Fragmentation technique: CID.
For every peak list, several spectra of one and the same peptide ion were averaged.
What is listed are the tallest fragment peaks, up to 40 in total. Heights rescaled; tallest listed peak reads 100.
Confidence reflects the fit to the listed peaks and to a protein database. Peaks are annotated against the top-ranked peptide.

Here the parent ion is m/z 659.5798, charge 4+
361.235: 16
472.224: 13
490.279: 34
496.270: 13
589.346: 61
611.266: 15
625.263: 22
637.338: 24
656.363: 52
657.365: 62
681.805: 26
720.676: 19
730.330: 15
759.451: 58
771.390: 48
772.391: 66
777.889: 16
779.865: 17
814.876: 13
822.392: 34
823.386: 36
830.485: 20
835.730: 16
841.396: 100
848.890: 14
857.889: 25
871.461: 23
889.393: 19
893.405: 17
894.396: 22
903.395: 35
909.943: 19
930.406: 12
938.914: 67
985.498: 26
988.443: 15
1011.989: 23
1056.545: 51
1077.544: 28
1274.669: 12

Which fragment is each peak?
361.24 y3 +TLK | 490.28 y4 +E | 589.35 y5 +V | 759.45 y7 +VA | 830.49 y8 +A | 1077.54 y10 +SC[Carbamidomethyl] | 637.34 y12^2 +PV | 777.89 y15^2 +SGH | 909.94 y17^2 +TY | 1011.99 y19^2 +GF | 720.68 y20^3 +H | 822.39 y23^3 +SFA | 841.40 y24^3 +G | 681.81 b13^2 | 730.33 b14^2 +P | 779.87 b15^2 +V | 823.39 b16^2 +S | 903.40 b17^2 +C[Carbamidomethyl] | 938.91 b18^2 +A | 988.44 b19^2 +V | 894.40 b17-H2O^2

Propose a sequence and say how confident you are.
LGSFAHGFTYSGHPVSC[Carbamidomethyl]AVAVETLK (prob. 99%)

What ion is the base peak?
Peak at m/z 841.396, assigned y24^3: the last 24 residues (GSFAHGFTYSGHPVSCAVAVETLK), charge 3+.

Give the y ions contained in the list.
y3, y4, y5, y7, y8, y10, y12, y15, y17, y19, y20, y23 and y24.

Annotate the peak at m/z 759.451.
m/z 759.451: y7, the last 7 residues (VAVETLK), charge 1+.